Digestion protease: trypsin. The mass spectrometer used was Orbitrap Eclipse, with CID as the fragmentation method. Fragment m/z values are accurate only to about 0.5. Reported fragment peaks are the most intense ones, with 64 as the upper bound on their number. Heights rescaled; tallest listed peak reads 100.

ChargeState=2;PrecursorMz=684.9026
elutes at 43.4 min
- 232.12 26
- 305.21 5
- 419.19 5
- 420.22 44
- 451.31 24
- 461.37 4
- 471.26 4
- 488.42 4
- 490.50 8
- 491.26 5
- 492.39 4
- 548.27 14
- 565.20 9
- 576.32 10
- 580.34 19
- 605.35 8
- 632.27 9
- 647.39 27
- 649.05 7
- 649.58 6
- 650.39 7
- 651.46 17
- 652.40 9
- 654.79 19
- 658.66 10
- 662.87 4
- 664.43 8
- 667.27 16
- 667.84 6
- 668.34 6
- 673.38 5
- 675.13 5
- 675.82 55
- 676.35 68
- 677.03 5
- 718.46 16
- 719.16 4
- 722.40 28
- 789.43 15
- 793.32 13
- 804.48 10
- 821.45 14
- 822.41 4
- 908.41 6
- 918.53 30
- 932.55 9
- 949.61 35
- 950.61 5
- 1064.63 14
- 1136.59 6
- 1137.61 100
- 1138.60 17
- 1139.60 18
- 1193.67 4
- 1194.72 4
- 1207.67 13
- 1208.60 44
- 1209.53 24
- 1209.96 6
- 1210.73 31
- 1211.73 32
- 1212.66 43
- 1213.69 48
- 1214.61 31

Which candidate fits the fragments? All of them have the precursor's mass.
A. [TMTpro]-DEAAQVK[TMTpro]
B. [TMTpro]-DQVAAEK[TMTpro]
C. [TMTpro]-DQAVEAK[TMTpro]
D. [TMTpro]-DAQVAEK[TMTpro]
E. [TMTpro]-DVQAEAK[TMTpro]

Answer: B
Matched b and y ions stand at 4 for A, 12 for B, 8 for C, 9 for D and 8 for E.

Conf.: very strong
Peak identities:
451.31 y1
580.34 y2
651.46 y3
722.40 y4
821.45 y5
949.61 y6
420.22 b1
548.27 b2
647.39 b3
718.46 b4
789.43 b5
918.53 b6
804.48 y5-NH3
932.55 y6-NH3
675.82 precursor-H2O^2
652.40 y3 13C
822.41 y5 13C
950.61 y6 13C